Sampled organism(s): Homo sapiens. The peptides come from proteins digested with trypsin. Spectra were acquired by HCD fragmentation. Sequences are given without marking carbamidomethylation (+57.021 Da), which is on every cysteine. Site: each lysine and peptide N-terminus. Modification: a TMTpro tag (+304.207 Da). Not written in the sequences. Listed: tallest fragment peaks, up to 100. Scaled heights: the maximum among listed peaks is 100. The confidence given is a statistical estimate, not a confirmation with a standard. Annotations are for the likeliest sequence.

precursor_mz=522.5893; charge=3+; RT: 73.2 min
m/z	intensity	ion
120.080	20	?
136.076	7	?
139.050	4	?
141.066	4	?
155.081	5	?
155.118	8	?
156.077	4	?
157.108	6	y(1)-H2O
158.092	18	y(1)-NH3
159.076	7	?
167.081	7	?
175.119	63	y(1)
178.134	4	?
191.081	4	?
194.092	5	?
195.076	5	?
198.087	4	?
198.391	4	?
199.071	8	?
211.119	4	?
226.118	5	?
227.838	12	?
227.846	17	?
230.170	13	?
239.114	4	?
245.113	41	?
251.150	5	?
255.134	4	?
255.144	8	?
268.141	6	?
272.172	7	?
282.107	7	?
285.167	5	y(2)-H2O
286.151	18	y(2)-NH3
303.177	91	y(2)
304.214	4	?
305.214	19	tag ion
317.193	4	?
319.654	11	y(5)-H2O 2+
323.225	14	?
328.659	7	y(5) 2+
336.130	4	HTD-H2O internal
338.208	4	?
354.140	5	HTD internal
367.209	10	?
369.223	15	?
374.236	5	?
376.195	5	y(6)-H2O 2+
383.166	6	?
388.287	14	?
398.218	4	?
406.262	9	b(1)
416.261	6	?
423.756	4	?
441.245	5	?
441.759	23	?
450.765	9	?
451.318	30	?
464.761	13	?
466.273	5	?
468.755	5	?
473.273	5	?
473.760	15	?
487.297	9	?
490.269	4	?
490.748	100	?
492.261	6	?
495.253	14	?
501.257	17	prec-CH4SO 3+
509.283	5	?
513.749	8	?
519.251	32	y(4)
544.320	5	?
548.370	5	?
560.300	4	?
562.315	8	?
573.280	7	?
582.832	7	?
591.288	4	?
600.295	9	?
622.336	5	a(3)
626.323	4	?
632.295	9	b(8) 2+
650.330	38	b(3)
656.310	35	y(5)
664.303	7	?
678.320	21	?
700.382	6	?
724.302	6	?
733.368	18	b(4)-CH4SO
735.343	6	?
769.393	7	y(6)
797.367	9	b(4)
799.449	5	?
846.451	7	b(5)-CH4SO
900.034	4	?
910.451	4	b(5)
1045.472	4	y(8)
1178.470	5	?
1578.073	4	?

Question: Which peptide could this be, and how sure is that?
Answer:
#1 TDEM[Oxidation]LHTDQR [almost certain, 99%]

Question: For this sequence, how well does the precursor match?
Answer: The calculated m/z is 522.5898, so the error is -1.0 ppm.

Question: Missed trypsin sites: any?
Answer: Zero missed sites.

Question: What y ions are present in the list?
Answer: y1, y2, y4, y5, y6 and y8.

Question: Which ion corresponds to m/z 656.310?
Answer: m/z 656.310 corresponds to y(5), i.e. the last 5 residues (HTDQR), charge 1+.